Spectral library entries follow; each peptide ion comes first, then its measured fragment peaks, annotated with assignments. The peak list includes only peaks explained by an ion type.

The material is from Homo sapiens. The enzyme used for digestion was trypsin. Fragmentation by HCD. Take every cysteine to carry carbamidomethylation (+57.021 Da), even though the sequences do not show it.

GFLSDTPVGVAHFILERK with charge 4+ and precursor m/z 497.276
147.11 9 y1
173.13 9 int LS-CO
177.10 100 a2
201.12 17 int LS
203.07 18 int SD
205.10 38 b2
455.94 38 y12³⁺
507.30 11 y8²⁺
585.34 94 y10²⁺
621.29 23 b6
634.88 36 y11²⁺
658.43 25 y5
683.40 79 y12²⁺
733.93 20 y13²⁺
734.43 25 y13²⁺ M+1
791.44 9 y14²⁺
791.94 17 y14²⁺ M+1
805.49 23 y6
834.96 26 y15²⁺
Confidence: 0.99

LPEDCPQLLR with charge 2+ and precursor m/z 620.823
133.04 5 imm. C(cam)
175.12 33 y1
183.15 22 a2
199.11 53 int PE-CO
211.14 15 b2
226.12 7 int PQ
227.10 39 int PE
271.18 4 y2-NH3
276.07 3 int DC
288.20 14 y2
339.20 8 int PQL
342.13 45 int PED
387.10 4 int EDC-H2O
401.29 9 y3
405.11 3 int EDC
455.21 5 b4
502.16 16 int PEDC
529.34 7 y4
555.27 7 y9-H2O²⁺
564.28 52 y9²⁺
609.37 7 y5-NH3
626.40 99 y5
769.40 4 y6-NH3
786.43 81 y6
901.46 99 y7
1012.49 14 y8-H2O
1030.50 100 y8
1127.55 25 y9
Confidence: 0.99

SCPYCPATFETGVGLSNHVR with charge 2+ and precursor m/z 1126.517
175.12 5 y1
248.07 15 b2
261.12 5 int PY
411.25 5 y3
421.15 34 int CPY
508.19 17 b4
612.32 5 y5
640.22 5 a5
668.21 9 b5
782.43 23 y7
792.90 7 y15²⁺
872.92 27 y16²⁺
938.51 8 y9
994.48 6 y18-NH3²⁺
1002.99 78 y18²⁺
1039.56 15 y10
1168.59 8 y11
1315.67 18 y12
1416.72 7 y13
1584.81 100 y15
1744.84 15 y16
2004.96 8 y18
Confidence: 0.99